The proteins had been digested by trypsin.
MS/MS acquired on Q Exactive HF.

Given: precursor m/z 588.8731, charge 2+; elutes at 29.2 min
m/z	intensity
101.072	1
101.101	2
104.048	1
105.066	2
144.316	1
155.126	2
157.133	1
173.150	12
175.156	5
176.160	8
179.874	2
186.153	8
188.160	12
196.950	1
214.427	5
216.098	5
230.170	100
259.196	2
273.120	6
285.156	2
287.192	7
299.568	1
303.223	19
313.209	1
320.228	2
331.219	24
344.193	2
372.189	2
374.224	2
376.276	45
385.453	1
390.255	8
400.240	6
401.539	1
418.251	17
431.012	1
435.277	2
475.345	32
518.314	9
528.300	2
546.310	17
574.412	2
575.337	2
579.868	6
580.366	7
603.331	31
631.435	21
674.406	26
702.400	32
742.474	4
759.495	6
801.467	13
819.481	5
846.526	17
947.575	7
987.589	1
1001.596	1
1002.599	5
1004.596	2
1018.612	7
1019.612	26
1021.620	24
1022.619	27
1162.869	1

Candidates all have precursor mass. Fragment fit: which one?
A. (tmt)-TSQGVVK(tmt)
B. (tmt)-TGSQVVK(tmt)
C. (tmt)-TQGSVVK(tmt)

A: (tmt)-TSQGVVK(tmt). The matched b and y ions number 12 for A, 8 for B and 8 for C.

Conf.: near certain
Fragment annotation:
101.07	Imm-Q
216.10	internal SQ
230.17	intact tag
273.12	internal SQG
285.16	internal QGV
303.22	a1
331.22	b1
372.19	internal SQGV
376.28	y1
390.26	a2
400.24	b2-H2O
418.25	b2
475.35	y2
518.31	a3
528.30	b3-H2O
546.31	b3
574.41	y3
575.34	a4
579.87	p-H2O++
580.37	p-H2O++ isotope
603.33	b4
631.44	y4
674.41	a5
702.40	b5
742.47	y5-NH3
759.50	y5
801.47	b6
846.53	y6